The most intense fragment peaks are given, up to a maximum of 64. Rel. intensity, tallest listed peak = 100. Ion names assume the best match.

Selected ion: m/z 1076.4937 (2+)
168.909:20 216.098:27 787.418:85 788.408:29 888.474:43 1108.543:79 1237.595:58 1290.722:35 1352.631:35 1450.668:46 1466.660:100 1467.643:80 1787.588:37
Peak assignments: y13+ (1466.660), y7+ (787.418), y10+ (1108.543), y11+ (1237.595), y8+ (888.474), y12+ (1352.631), b3+ (216.098)
Shortlist:
1. GASLEEVNDEGYTPLMEAAR, very likely, 90%
Chemical formula: C90H142N24O35S
Calculated mass: 2150.9790 Da
Precursor mass error: -2.9 ppm
Cleavages seen: 7 of 19
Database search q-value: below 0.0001
From protein: Ankyrin repeat domain-containing protein 17 (ANKRD17, O75179)
Protein's organism: Homo sapiens
Observed mass: 2150.973 Da
Residues the ladder does not order: G1-S3, L4-V7, G11-Y12, P14-R20

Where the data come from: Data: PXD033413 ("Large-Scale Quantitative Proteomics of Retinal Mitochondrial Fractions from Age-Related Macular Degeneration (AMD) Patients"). Sample species: Homo sapiens. Conditions of this sample: material: retinal pigment epithelium, organelle-enriched fraction; clinical group: no AMD (Minnesota Grading System stage 1). The protein sample was treated with trypsin for digestion. For these measurements the instrument was Orbitrap Fusion Lumos.